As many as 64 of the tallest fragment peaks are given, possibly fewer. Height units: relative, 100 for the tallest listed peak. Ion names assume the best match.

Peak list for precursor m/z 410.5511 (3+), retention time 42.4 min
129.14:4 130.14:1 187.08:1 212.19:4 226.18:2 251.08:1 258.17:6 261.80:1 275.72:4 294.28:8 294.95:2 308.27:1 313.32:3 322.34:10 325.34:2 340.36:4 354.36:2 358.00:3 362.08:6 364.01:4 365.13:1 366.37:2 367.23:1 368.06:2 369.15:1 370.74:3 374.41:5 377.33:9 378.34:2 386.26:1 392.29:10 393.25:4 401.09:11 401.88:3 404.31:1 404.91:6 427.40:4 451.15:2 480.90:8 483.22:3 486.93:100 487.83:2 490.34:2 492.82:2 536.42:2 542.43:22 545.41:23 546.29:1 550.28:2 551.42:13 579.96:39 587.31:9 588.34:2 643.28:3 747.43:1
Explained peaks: 258.17 = b3, 294.28 = y5^2, 322.34 = b6^2, 370.74 = b7^2, 374.41 = y6^2, 377.33 = y3, 378.34 = y3 iso1, 427.40 = b8^2, 483.22 = b5, 486.93 = y8^2, 492.82 = b9^2, 542.43 = b10^2 or y9-18^2, 551.42 = y9^2, 579.96 = y10^2, 587.31 = y5, 588.34 = y5 iso1, 643.28 = b6
Hits: {"AGEPKC(cam)PLMVK": "very high, 99%"}
Modifications: carbamidomethylation on C6 | Elemental formula: C53H92N14O15S2 | Theoretical neutral mass: 1228.6308 Da | Share of listed intensity explained: 64% | Backbone bonds with an ion: 8 of 10 | Organism: Bos taurus | Order not fixed by the main ion series: P4-K5, V10-K11

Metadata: Species: Borreliella burgdorferi. For digestion, trypsin was used. The peptide ions were fragmented by CID; the mass spectrometer was LTQ Orbitrap Velos. Fragment m/z values are accurate only to about 0.5.